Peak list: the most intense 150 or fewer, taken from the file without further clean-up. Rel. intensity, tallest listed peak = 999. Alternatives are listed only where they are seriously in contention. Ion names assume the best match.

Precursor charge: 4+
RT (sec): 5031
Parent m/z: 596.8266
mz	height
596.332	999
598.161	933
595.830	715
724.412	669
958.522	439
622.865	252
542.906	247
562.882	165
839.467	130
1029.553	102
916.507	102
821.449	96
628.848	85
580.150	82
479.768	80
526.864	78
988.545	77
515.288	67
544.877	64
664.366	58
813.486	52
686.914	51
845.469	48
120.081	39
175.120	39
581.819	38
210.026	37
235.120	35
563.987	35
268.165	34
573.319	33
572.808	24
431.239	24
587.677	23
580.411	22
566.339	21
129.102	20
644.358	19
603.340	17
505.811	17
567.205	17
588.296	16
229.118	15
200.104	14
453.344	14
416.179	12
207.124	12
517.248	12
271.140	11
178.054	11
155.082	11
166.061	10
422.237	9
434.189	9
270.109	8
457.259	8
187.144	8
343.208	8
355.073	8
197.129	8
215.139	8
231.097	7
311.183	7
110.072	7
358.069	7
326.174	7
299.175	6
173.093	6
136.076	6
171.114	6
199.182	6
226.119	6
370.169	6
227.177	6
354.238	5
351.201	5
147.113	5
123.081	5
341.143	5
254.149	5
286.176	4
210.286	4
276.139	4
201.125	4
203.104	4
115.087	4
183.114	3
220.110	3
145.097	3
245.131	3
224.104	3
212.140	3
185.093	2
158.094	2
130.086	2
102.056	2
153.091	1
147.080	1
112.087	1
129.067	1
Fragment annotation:
y1 +R	175.12
y3 +PA	343.21
y4 +N	457.26
y7 +PGI	724.41
y8^2 +H	431.24
y9 +P	958.52
y9^2	479.77
y10 +A	1029.55
y10^2	515.29
y13^2 +GAV	628.85
y14^2 +A	664.37
b2 +LD	229.12
b9	839.47
y1-17	158.09
b9-18	821.45
a2	201.13
GA internal	129.07
PG internal	155.08
AV internal	171.11
AAG internal	200.10
PH-28 internal	207.12
PGA internal	226.12
PH internal	235.12
VAP internal	268.17
AAGA internal	271.14
AGAV internal	299.18
imm H	110.07
imm R-17	112.09
imm F	120.08
Best hit: LDLKPGAGSFAAGAVAPHPGINPAR, 90%
Modifications: none
Formula: C107H170N32O30
Calculated monoisotopic mass: 2383.2761 Da
Error: +0.5 ppm
Matched intensity: 31%
Bonds covered: 11 of 24
Protein: Ubiquinol oxidase (AOX1, O65000)
Location: 77-101
Protein's organism: Chlamydomonas reinhardtii
Observed mass: 2383.277 Da

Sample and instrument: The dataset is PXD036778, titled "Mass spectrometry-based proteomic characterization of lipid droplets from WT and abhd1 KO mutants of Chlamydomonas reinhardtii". Origin (species): Chlamydomonas reinhardtii. Conditions of this sample: material: isolated lipid droplets; treatment: nitrogen starvation; genotype: wild type. The sample was digested using trypsin. Measurements were performed with Q Exactive HF as the instrument.